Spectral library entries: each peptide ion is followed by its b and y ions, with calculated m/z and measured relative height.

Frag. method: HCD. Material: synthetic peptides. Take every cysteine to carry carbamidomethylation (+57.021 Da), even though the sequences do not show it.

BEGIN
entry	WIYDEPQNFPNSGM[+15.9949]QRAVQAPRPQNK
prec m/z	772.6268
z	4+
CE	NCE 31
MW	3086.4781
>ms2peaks
1193.526 / 10 b9+
1191.098 / 55 y21++
1142.572 / 43 y20++
1078.542 / 215 y19++
1021.521 / 147 y18++
947.987 / 999 y17++
938.517 / 26 y8+
932.415 / 35 b7+
930.112 / 42 y24+++
899.460 / 92 y16++
842.439 / 79 y15++
837.415 / 15 y22+++
810.458 / 51 y7+
798.923 / 53 y14++
794.401 / 628 y21+++
762.050 / 37 y20+++
739.421 / 44 y6+
707.304 / 98 b5+
696.895 / 17 y12++
681.350 / 69 y18+++
632.865 / 12 y11++
632.327 / 293 y17+++
599.976 / 13 y16+++
578.261 / 55 b4+
486.267 / 17 y4+
463.234 / 36 b3+
300.171 / 335 b2+
261.156 / 10 y2+
147.113 / 21 y1+
END

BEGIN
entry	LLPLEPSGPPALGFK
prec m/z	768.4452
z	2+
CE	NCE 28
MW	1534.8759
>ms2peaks
1309.715 / 84 y13+
1212.662 / 37 y12+
1099.578 / 124 y11+
970.536 / 781 y10+
873.483 / 35 y9+
786.451 / 56 y8+
729.429 / 52 y7+
711.903 / 44 y14++
655.361 / 999 y13++
566.355 / 92 b5+
550.293 / 62 y11++
485.771 / 78 y10++
464.287 / 23 y4+
437.245 / 16 y9++
365.218 / 15 y7++
351.203 / 34 y3+
324.228 / 41 b3+
227.175 / 91 b2+
147.113 / 37 y1+
END

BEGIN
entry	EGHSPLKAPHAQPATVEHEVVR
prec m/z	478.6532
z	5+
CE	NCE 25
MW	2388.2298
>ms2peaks
968.516 / 42 y8+
867.468 / 21 y7+
785.410 / 21 y14++
768.400 / 77 y6+
761.892 / 20 b15++
668.354 / 20 y12++
639.357 / 101 y5+
627.323 / 48 b12++
590.320 / 113 y16+++
568.807 / 999 y10++
563.294 / 46 b11++
547.622 / 94 y15+++
527.775 / 39 b10++
523.943 / 124 y14+++
520.280 / 68 y9++
502.298 / 137 y4+
491.592 / 67 y13+++
484.762 / 200 y8++
459.246 / 21 b9++
434.238 / 23 y7++
418.551 / 103 b12+++
411.162 / 15 b4+
384.704 / 18 y6++
379.540 / 250 y10+++
375.865 / 50 b11+++
373.256 / 91 y3+
352.186 / 44 b10+++
324.130 / 20 b3+
320.182 / 122 y5++
274.187 / 15 y2+
175.119 / 23 y1+
END

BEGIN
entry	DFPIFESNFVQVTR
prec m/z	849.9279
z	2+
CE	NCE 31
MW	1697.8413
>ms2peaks
1436.753 / 115 y12+
1339.700 / 118 y11+
1226.616 / 999 y10+
1196.562 / 10 b10+
1097.494 / 8 b9+
1079.548 / 537 y9+
950.505 / 580 y8+
863.473 / 197 y7+
836.383 / 20 b7+
792.414 / 21 y13++
749.430 / 155 y6+
718.880 / 677 y12++
670.354 / 11 y11++
620.308 / 52 b5+
613.812 / 24 y10++
602.362 / 179 y5+
503.294 / 224 y4+
473.239 / 131 b4+
375.235 / 134 y3+
360.155 / 389 b3+
276.167 / 182 y2+
263.103 / 171 b2+
175.119 / 89 y1+
END

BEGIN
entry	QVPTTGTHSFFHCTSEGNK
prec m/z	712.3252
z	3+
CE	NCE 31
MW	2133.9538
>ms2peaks
1313.558 / 71 y11+
1079.458 / 68 y9+
954.421 / 999 y17++
937.910 / 58 b17++
932.389 / 234 y8+
905.894 / 106 y16++
855.370 / 317 y15++
804.847 / 48 y14++
795.330 / 266 y7+
776.336 / 44 y13++
725.812 / 54 y12++
635.299 / 141 y6+
534.252 / 185 y5+
466.698 / 56 y8++
447.220 / 53 y4+
318.177 / 321 y3+
261.156 / 43 y2+
228.134 / 492 b2+
147.113 / 192 y1+
END